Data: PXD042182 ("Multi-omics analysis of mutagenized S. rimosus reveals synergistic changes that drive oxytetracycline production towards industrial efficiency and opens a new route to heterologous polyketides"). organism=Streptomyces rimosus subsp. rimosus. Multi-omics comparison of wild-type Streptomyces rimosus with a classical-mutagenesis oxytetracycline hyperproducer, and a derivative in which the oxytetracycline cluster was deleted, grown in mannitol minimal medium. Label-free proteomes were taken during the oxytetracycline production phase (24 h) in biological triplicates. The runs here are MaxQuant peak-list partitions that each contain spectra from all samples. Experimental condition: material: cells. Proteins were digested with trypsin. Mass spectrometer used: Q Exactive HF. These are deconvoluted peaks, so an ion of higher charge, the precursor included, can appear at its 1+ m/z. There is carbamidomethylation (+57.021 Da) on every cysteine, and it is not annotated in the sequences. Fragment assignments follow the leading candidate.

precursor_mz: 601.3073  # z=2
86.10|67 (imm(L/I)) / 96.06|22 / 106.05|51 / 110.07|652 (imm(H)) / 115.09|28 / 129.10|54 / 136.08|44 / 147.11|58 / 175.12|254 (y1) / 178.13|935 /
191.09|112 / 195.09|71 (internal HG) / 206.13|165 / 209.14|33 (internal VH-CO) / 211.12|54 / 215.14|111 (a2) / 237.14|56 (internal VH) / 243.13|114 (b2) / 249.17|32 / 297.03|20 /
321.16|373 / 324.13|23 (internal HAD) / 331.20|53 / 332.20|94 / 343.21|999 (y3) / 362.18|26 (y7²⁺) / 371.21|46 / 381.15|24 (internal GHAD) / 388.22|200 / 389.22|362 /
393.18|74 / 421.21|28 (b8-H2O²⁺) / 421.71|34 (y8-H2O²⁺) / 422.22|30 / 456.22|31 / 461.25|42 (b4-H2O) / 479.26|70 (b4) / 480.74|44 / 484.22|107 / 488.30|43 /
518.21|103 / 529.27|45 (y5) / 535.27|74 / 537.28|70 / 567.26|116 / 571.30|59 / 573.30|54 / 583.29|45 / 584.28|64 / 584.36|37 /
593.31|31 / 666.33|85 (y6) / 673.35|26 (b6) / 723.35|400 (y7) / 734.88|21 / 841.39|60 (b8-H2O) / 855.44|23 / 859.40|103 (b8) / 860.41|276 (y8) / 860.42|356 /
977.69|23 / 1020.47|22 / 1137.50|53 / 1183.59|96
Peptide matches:
- ELVHGHADPAR | 0.99
Modified residues: none; Molecular formula: C51H80N18O16; Precursor mass error: +0.1 ppm; Bond coverage: 7 of 10; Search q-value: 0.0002; Protein: HTH-type transcriptional regulator RutR (rutR4, A0ABY3ZAP4); Protein positions: 178-188; Precursor neutral mass: 1200.600 Da